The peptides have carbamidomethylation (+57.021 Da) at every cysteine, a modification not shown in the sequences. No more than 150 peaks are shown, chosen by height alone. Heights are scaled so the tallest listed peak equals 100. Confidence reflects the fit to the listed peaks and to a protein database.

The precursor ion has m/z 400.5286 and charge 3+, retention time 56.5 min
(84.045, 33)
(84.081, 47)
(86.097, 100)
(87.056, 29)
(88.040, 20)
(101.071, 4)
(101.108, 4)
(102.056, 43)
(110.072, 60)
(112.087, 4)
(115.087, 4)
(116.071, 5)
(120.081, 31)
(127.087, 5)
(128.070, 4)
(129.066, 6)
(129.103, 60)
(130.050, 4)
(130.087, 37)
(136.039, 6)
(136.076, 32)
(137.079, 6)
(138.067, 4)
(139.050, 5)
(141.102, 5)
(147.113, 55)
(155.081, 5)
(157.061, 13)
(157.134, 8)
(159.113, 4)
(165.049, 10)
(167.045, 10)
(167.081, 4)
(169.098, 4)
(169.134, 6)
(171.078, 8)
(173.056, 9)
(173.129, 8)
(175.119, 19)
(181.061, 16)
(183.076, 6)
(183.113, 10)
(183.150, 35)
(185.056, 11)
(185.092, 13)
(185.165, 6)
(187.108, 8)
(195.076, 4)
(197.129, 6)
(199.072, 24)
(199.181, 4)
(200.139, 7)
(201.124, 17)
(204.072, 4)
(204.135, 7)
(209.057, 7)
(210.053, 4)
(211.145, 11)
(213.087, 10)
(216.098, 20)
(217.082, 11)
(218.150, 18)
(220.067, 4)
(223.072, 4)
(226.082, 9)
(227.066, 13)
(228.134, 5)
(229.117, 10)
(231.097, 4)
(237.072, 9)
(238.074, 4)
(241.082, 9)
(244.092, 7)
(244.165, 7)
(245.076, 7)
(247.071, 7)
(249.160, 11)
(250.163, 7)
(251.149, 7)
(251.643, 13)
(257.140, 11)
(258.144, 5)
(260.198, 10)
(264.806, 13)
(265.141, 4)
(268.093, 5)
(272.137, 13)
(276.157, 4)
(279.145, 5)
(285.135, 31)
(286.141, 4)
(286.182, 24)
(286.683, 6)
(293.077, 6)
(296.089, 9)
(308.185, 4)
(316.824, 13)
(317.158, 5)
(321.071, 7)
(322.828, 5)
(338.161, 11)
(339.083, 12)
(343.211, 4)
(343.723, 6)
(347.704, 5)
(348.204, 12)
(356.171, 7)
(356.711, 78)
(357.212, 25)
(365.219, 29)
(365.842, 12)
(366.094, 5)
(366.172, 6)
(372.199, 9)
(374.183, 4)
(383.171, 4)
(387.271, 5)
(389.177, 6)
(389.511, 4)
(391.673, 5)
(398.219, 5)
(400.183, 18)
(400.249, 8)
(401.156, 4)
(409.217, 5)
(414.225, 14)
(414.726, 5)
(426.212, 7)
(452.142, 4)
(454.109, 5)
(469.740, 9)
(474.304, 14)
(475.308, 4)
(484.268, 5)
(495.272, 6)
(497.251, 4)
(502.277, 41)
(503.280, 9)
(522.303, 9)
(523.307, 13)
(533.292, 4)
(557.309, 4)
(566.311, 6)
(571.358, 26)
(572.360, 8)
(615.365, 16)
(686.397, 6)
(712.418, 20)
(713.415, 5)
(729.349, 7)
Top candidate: NEEDPIHFAK (0.99)
Modified residues: none | Formula: C53H78N14O18 | Calculated monoisotopic mass: 1198.5619 Da | Precursor error: +1.8 ppm | Intensity explained: 51% | Cleavages seen: 8 of 9 | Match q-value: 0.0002 | Measured neutral mass: 1198.564 Da
Labelled peaks:
84.045	immonium E-H2O
84.081	immonium K-NH3
86.097	immonium L/I
87.056	a1
88.040	immonium D
101.108	immonium K
102.056	immonium E
110.072	immonium H
120.081	immonium F
129.103	y1-H2O
130.087	y1-NH3
147.113	y1
183.113	y3++
200.139	y2-H2O
201.124	y2-NH3
216.098	a2
218.150	y2
226.082	b2-H2O
227.066	b2-NH3
244.092	b2
251.643	y4++
308.185	y5++
348.204	internal PIH
356.171	internal HFA
356.711	y6++
357.212	y6++ iso1
365.219	y3
398.219	internal IHF
414.225	y7++
414.726	y7++ iso1
469.740	y8-H2O++
484.268	y4-H2O
495.272	internal PIHF
502.277	y4
503.280	y4 iso1
566.311	internal PIHFA
615.365	y5
712.418	y6
713.415	y6 iso1

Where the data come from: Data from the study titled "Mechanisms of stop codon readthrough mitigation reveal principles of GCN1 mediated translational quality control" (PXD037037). Organisms in this study: Caenorhabditis elegans and Homo sapiens. The protease here was trypsin. Acquired on Q Exactive HF with HCD.